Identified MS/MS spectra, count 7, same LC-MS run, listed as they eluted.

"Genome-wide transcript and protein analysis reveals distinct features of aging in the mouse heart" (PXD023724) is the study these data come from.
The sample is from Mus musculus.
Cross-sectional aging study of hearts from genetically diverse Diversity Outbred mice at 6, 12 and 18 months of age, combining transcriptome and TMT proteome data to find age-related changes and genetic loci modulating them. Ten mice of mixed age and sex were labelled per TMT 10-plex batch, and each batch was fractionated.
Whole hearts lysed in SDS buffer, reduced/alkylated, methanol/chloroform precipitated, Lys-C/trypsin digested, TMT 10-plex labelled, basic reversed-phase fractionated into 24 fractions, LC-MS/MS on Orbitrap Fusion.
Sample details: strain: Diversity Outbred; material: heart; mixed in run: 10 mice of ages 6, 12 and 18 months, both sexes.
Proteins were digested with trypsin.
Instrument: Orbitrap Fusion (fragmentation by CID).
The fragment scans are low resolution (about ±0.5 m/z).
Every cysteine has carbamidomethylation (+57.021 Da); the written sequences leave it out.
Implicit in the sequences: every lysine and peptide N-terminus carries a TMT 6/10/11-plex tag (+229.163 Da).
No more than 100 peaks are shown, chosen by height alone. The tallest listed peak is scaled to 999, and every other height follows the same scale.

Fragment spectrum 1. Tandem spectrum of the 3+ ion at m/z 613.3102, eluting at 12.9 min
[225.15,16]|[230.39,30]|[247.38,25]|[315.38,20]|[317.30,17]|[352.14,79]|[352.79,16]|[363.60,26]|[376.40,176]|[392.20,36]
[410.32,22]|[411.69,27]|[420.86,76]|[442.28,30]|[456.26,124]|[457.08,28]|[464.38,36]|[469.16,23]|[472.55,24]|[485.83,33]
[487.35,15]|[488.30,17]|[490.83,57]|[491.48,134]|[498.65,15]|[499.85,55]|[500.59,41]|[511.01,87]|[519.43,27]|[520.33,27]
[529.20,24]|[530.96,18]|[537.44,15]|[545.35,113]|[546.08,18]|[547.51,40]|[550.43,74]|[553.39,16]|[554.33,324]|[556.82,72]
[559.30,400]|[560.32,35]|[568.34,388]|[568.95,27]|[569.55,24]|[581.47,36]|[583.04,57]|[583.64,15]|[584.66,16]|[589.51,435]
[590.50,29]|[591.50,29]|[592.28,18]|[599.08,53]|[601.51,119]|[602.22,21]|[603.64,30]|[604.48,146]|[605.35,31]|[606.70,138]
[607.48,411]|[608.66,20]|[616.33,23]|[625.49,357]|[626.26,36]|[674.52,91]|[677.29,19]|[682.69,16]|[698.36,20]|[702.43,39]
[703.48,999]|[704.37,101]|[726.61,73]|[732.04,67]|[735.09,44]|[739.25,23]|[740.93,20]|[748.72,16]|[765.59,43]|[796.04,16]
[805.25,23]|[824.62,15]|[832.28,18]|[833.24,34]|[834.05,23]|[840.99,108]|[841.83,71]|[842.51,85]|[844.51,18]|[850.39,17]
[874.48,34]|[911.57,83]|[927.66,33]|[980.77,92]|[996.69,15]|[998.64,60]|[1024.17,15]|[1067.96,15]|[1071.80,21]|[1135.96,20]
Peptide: LMDHGQSHPDDK - 99%
Mass error: -5.8 ppm; Share of listed intensity explained: 49%; Taxon: Mus musculus; Observed mass: 1836.909 Da; Residues whose order the peaks leave open: L1-D3, G5-Q6, P9-D10
Annotated peaks:
ion	m/z
y4	703.48
b3	589.51
parent-H2O+++	607.48
b8++	568.34
y9++	625.49
y1	376.40
y2	491.48
y4 isotope	704.37
b10++	674.52
b6	911.57
b4	726.61
b11++	732.04
b7	998.64
b7++	499.85
b5-H2O	765.59
y6++	464.38
y6	927.66
b3 isotope	590.50
a1	315.38

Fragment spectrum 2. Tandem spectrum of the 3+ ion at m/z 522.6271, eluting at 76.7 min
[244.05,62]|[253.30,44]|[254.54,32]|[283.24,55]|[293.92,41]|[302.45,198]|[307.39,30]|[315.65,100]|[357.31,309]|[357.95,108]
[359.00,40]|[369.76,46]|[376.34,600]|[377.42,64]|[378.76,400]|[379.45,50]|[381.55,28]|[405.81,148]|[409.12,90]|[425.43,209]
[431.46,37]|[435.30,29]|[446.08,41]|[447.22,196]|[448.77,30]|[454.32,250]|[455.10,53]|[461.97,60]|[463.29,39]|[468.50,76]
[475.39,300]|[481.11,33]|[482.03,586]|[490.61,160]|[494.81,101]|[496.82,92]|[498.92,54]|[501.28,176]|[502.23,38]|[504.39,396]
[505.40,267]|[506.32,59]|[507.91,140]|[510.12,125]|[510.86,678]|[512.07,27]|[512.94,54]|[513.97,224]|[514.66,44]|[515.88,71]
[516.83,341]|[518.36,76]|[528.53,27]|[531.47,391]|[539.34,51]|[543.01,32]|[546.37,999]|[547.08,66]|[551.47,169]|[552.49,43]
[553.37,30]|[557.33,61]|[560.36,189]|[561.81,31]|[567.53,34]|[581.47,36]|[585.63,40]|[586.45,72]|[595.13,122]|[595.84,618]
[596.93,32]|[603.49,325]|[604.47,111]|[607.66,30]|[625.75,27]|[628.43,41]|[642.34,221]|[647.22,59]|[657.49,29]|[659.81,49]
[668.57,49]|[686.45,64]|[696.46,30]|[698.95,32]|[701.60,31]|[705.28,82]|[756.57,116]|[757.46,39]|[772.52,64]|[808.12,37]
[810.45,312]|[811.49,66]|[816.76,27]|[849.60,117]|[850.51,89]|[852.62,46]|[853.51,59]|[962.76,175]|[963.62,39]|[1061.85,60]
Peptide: DGMNYPIAVK - 99%
Mass error: -6.0 ppm; Share of listed intensity explained: 38%; Taxon: Mus musculus; Observed mass: 1564.859 Da; Residues whose order the peaks leave open: D1-N4
Annotated peaks:
ion	m/z
y3 or b8++	546.37
b7++	510.86
b9++	595.84
y1	376.34
y5++	378.76
parent-H2O+++	516.83
b5	810.45
y2	475.39
b6++	454.32
b5++	405.81
y5	756.57
b5 isotope	811.49
y1 isotope	377.42
b4	647.22
y5 isotope	757.46

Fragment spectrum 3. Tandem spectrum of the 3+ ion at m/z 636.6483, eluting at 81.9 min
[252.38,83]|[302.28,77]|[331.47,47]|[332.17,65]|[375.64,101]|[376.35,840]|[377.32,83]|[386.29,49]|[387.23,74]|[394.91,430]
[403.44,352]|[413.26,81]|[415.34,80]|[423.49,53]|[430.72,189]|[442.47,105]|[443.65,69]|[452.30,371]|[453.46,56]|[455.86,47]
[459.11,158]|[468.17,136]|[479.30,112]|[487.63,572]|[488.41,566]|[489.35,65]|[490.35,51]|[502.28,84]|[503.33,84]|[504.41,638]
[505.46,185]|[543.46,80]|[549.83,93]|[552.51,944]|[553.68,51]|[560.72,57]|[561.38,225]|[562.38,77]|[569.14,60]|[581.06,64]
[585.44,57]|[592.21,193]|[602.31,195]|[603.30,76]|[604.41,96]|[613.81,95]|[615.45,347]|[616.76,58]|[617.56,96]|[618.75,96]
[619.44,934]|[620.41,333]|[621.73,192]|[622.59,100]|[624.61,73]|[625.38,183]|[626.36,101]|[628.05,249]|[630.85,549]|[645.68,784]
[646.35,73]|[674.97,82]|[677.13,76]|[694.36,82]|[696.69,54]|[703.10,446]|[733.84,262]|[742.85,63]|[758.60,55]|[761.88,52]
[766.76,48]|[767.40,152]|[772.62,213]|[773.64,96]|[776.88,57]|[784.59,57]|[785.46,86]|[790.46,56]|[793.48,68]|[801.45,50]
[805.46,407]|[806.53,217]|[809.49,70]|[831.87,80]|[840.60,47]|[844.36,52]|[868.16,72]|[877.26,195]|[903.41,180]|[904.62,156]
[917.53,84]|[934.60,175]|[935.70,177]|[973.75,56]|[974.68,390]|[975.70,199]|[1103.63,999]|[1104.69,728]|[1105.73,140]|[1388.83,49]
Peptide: EMAPNMAEWDQK - 99%
Mass error: -4.8 ppm; Share of listed intensity explained: 57%; Taxon: Mus musculus; Observed mass: 1906.923 Da; Residues whose order the peaks leave open: E1-M2, P4-N5
Annotated peaks:
ion	m/z
b8	1103.63
b8++	552.51
y3	619.44
y1	376.35
b9++	645.68
b8 isotope	1104.69
y2	504.41
b7++	487.63
parent-H2O+++	630.85
b10++	703.10
y4	805.46
b7	974.68
b6++	452.30
y4++	403.44
y3 isotope	620.41
b3	561.38
y4 isotope	806.53
b7 isotope	975.70
y2 isotope	505.46
b6	903.41
y5	934.60
y5-NH3	917.53
y1 isotope	377.32
b8-H2O++ or b3-H2O	543.46
b3 isotope	562.38
y7++	569.14
b2	490.35

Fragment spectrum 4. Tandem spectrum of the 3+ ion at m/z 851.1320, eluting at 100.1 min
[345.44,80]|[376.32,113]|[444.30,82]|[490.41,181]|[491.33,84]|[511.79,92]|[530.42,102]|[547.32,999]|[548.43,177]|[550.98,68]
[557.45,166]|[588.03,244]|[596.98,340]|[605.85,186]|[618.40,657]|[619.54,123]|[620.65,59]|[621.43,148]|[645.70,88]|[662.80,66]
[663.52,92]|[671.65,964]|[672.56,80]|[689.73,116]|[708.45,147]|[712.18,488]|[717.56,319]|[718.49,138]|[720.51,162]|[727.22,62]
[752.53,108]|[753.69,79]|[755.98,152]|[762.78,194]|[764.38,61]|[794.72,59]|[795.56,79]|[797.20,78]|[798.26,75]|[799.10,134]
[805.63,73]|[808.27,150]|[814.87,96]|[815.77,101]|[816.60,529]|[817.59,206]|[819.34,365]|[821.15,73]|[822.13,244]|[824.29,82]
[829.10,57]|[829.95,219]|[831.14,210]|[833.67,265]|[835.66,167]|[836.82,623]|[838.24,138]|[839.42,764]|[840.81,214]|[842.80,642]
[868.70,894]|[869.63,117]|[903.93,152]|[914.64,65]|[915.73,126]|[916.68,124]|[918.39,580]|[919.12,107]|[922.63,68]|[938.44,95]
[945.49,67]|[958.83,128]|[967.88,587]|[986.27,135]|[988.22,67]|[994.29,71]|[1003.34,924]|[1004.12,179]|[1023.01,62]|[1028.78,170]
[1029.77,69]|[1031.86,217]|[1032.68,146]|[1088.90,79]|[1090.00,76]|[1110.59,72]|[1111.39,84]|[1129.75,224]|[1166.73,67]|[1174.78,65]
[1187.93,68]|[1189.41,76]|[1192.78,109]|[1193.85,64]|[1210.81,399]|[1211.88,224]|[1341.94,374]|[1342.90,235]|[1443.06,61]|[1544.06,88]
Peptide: IHLDCPGSTPDTIVVVAGNK - 99%
Mass error: -5.5 ppm; Share of listed intensity explained: 60%; Taxon: Mus musculus; Observed mass: 2550.374 Da; Residues whose order the peaks leave open: I1-D4, P6-G7, P10-D11
Annotated peaks:
ion	m/z
y3	547.32
y11++	671.65
b17++	1003.34
b14++ or b5	868.70
y4	618.40
y15++	842.80
b16++	967.88
b15++	918.39
y6	816.60
b11++	712.18
b9	1210.81
y11	1341.94
b13++	819.34
y5	717.56
y11 isotope	1342.90
y9	1129.75
b9 isotope	1211.88
b18++	1031.86
y6 isotope	817.59
b12++	762.78
b9++	605.85
y2	490.41
y3 isotope	548.43
y8	1028.78
b4	708.45
y5 isotope	718.49
b16-H2O++	958.83
y7	915.73
y4 isotope	619.54
y1	376.32
b9-H2O	1192.78
y3-NH3	530.42
b7++	511.79
b19++	1088.90
b17-H2O++	994.29
y8 isotope	1029.77
y16++	922.63
b9-H2O isotope	1193.85
y12	1443.06

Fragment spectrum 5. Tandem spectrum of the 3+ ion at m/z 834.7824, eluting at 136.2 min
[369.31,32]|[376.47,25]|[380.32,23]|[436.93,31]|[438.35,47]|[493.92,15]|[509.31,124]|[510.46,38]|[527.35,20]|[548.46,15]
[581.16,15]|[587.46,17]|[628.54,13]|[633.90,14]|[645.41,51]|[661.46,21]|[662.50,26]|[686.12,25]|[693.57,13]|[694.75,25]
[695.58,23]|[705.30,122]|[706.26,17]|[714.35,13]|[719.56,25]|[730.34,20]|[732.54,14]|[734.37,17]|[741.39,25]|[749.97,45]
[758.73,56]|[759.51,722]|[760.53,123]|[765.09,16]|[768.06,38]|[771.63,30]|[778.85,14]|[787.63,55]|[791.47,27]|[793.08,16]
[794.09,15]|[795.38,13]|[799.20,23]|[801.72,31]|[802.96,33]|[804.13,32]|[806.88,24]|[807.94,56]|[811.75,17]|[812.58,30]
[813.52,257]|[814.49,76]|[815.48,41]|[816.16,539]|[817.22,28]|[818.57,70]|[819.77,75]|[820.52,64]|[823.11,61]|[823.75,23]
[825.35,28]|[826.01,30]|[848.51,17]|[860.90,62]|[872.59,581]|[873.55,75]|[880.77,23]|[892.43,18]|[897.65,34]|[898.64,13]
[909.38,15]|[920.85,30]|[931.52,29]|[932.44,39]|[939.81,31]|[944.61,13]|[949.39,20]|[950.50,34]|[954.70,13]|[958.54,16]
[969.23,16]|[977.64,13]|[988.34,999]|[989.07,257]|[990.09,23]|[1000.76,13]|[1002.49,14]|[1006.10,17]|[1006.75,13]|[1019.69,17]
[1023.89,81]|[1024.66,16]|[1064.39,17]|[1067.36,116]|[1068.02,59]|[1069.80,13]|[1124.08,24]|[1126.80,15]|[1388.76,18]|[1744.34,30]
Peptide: GEQGLVPTDYVEILPNDGK - 99%
Mass error: -6.6 ppm; Share of listed intensity explained: 39%; Taxon: Mus musculus; Observed mass: 2501.325 Da; Residues whose order the peaks leave open: G1-V6, P7-I13, N16-G18
Annotated peaks:
ion	m/z
y5	759.51
y6	872.59
b13++	816.16
b6	813.52
y5 isotope	760.53
b6 isotope	814.49
y6 isotope	873.55
y6++	436.93
y4	662.50
y1	376.47
y5-H2O	741.39
y5++	380.32

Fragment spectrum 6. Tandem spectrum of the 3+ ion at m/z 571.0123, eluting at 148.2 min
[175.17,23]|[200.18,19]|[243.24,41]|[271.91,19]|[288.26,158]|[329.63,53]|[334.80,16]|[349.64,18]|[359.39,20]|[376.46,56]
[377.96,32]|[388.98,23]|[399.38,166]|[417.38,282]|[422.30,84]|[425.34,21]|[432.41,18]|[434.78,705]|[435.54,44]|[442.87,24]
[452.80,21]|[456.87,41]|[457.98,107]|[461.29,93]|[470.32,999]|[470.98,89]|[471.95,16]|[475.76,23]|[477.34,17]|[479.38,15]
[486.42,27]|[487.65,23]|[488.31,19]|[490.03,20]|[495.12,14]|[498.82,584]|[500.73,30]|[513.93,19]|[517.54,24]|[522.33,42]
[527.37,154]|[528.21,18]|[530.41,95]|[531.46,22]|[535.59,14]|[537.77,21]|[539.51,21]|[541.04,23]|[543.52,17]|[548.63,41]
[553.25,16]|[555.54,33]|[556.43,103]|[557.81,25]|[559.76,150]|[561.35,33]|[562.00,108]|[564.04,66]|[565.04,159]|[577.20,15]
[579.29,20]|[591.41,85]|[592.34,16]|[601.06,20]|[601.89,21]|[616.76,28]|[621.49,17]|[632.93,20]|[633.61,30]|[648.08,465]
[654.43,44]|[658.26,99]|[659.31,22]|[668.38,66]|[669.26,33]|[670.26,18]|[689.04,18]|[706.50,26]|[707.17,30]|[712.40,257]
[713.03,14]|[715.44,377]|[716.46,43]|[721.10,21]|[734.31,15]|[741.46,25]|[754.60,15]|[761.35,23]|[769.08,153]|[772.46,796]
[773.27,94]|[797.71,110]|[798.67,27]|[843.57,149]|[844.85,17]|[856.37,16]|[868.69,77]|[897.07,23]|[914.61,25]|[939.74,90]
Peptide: VLILEAAGGQIELR - 99%
Mass error: -5.4 ppm; Share of listed intensity explained: 75%; Taxon: Mus musculus; Observed mass: 1710.015 Da; Residues whose order the peaks leave open: V1-I3
Annotated peaks:
ion	m/z
b7++	470.32
y7	772.46
b6++	434.78
b8++	498.82
b11++	648.08
y6	715.44
y3	417.38
b12++	712.40
y3-H2O or b5++	399.38
parent-H2O+++	565.04
y2	288.26
b9++	527.37
b13++	769.08
y8	843.57
b5	797.71
y9++	457.98
y4	530.41
y7 isotope	773.27
b7-H2O++	461.29
b7	939.74
b10++	591.41
y8++	422.30
b6	868.69
y6 isotope	716.46
y10++	522.33
b3	555.54
b5 isotope	798.67
y9	914.61
y1	175.17
y4 isotope	531.46

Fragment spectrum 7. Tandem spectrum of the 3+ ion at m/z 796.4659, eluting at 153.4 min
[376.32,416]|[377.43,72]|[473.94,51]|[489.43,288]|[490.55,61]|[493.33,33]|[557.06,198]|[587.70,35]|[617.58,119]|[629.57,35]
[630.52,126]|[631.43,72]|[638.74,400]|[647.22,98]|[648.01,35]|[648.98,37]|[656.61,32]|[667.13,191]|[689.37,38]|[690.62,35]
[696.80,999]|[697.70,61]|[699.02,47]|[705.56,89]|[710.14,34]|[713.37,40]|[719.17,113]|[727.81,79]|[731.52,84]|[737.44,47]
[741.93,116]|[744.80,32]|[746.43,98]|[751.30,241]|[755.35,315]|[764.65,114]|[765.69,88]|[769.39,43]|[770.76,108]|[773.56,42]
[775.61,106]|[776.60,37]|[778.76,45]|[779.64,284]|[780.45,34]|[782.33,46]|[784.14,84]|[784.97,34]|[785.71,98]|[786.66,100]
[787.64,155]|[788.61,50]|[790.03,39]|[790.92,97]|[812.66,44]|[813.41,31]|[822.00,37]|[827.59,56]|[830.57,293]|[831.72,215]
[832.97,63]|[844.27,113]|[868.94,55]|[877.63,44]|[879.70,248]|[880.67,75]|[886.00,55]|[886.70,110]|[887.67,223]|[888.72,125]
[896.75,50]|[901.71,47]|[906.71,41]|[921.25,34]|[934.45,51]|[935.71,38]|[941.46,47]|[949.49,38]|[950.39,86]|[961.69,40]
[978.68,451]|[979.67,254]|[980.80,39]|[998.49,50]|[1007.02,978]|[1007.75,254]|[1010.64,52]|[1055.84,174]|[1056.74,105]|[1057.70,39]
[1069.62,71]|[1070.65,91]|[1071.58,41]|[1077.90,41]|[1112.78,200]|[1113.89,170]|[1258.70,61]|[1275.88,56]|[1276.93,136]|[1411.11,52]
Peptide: TVTVTVGPAGPTVVDFQLK - 99%
Mass error: -5.0 ppm; Share of listed intensity explained: 63%; Taxon: Mus musculus; Observed mass: 2386.376 Da; Residues whose order the peaks leave open: T1-V4, P8-A9, P11-T12
Annotated peaks:
ion	m/z
b13-H2O++	696.80
b18++	1007.02
y6	978.68
y1	376.32
y9++	638.74
b14++	755.35
b6	830.57
y2	489.43
y13++	779.64
y5 or y15++	879.70
y12++	751.30
b7	887.67
b10	1112.78
b10++	557.06
y10++	667.13
b9	1055.84
b10 isotope	1113.89
b4	630.52
b7 isotope	888.72
y3	617.58
y4	764.65
y13-H2O++	770.76
b9 isotope	1056.74
b12-H2O++	647.22
parent-H2O+++	790.92
b13++	705.56
b17++	950.39
b5	731.52
y1 isotope	377.43
y2 isotope	490.55
y9	1275.88
y7	1077.90
y6-NH3	961.69